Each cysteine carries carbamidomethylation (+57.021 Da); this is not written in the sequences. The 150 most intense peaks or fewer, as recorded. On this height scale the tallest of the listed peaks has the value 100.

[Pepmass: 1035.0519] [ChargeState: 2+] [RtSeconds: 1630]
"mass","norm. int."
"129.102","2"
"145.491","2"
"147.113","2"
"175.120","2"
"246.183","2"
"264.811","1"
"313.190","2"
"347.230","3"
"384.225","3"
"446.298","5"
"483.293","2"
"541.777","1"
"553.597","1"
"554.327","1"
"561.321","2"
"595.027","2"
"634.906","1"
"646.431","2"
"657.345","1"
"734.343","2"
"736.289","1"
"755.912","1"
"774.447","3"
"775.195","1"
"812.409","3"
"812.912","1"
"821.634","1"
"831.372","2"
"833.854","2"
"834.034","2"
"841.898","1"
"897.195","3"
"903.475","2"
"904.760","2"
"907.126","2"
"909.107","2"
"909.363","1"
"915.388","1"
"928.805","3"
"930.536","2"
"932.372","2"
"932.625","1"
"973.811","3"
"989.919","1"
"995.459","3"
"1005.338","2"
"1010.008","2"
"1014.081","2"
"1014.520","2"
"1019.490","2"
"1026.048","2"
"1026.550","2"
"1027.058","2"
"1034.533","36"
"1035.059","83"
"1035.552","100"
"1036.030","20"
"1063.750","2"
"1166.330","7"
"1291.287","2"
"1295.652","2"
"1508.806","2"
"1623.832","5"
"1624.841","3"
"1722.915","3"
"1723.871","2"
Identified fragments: y1 +K (147.11), y2 +V (246.18), y3 +T (347.23), y4 +V (446.30), y5 +D (561.32), y7 +NV (774.45), b3 +LAQ (313.19), b4 +A (384.23), b5 +V (483.29), b6 +A (554.33), b13 (1295.65), b15 +NV (1508.81), b16 +D (1623.83), b16^2+ (812.41), b17 +V (1722.92), y1-18 (129.10), b18-18^2+ (903.48), prec-18^2+ (1026.05), prec^2+ (1035.06), b16^2+ isotope (812.91), prec-18^2+ isotope (1026.55), prec-18^2+ 2nd isotope (1027.06), prec^2+ isotope (1035.55), b16 isotope (1624.84)
Proposed sequence: LAQAVAEGANRVDNVDVTVK (99%)
Modifications: none | Formula: C87H149N27O31 | Monoisotopic mass: 2068.0913 Da | Share of listed intensity explained: 64% | Cleavages seen: 10 of 19 | Neutral mass: 2068.089 Da | Order not fixed by the main ion series: L1-Q3, E7-D13, N14-V15

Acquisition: Protease used: trypsin. Which instrument and fragmentation? LTQ Orbitrap Elite and HCD.